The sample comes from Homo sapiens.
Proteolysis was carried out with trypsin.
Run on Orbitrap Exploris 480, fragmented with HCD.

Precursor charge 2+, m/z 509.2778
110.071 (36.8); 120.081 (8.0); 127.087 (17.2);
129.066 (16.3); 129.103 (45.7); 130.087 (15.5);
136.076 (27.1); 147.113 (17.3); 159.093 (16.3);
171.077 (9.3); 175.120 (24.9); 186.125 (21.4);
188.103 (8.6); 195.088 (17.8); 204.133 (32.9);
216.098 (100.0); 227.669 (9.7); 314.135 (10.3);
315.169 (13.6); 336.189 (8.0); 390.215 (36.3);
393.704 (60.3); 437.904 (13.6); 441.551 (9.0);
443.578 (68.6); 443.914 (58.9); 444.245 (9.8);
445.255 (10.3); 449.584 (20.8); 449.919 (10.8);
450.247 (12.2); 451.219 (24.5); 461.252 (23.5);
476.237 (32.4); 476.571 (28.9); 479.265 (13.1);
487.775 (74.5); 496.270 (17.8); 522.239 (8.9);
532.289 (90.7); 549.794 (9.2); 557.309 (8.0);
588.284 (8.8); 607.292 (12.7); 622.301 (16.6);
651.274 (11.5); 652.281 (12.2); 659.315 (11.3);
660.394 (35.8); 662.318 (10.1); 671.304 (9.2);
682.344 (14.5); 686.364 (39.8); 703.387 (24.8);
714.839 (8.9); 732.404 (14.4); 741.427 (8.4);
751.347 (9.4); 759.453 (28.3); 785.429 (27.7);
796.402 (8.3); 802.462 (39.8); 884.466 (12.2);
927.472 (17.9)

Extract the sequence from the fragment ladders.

The precursor sits at m/z 509.2778 with charge 2+, so the neutral mass is 1016.541 Da.

The y ladder begins at 19.018 (water plus a proton) and is read from the C-terminus:
y1 147.113: +128.095 = K
y2 204.133: +57.020 = G
y3 390.215: +186.082 = W
y4 461.252: +71.037 = A
y5 532.289: +71.037 = A
y6 703.387: +171.098 = K(+43.01)
y7 802.462: +99.075 = V
Last y -> MH+ (whole peptide): 215.09 = a gap that may be N + T, or Q + S (this step gives no order)

Beginning at a proton (1.007), read the b ions from the N-terminus:
b2 216.098: +215.091 = a gap that may be N + T, or Q + S (this step gives no order)
b3 315.169: +99.071 = V
b5 557.309: +242.140 = a gap that may be E + L/I, or K + N (this step gives no order)

From these steps alone: [215.091]VK(carb)AAWGK.

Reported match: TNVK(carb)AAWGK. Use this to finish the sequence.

TN weighs 215.091, for the gap of 215.091.
Whole peptide: calculated 1016.540 Da, measured 1016.541.

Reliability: 90%
Fragment ions: y1 (147.113) | y2 (204.133) | y3 (390.215) | y4 (461.252) | y5 (532.289) | y6 (703.387) | y7 (802.462) | b2 (216.098) | b3 (315.169) | b5 (557.309) | y1-H2O (129.103) | y1-NH3 (130.087) | y2-H2O (186.125) | y6-NH3 (686.364) | y7-NH3 (785.429) | y8-NH3^2+ (450.247) | b7-H2O (796.402) | a2 (188.103) | immonium W (159.093)